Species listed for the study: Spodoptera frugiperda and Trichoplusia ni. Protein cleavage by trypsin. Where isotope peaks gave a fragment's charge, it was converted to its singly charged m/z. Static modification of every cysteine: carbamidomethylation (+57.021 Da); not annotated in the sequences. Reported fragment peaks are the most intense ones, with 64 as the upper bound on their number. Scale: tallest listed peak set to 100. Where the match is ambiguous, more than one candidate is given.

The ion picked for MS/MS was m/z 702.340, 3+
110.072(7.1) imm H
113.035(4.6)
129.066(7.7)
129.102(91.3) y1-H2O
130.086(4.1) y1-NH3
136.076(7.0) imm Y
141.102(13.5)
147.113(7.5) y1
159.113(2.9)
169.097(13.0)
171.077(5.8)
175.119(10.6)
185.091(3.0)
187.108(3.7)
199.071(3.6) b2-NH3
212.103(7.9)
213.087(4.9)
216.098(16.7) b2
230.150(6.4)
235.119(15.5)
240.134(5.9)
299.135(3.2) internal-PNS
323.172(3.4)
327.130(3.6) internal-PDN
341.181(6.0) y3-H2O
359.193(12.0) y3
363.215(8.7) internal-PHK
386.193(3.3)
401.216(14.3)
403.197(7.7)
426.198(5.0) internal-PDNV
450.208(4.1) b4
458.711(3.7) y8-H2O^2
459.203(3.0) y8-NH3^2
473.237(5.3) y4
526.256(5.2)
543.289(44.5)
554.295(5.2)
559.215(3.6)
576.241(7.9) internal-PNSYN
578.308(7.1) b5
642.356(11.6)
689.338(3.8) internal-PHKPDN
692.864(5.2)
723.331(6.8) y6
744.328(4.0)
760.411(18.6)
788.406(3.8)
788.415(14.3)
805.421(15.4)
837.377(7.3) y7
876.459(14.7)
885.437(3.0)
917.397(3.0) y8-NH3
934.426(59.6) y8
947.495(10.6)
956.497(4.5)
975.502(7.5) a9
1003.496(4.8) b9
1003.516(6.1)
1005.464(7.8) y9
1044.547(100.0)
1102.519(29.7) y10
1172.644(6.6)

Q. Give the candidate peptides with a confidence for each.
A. TNPHKPDNVPAPNSYNPDK (near certain)

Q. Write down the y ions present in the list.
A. y1, y3, y4, y6, y7, y8, y9 and y10.

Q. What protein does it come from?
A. LOW QUALITY PROTEIN: uncharacterized protein LOC118263403 (LOC118263403, A0A9R0EFU1, Spodoptera frugiperda), residues 1008 to 1026; the same sequence is also encoded elsewhere (other genes: 1).

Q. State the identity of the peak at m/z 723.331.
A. Ion: y6. m/z: 723.331. Corresponds to the last 6 residues (SYNPDK), charge 1+.

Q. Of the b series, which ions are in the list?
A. b2, b4, b5 and b9.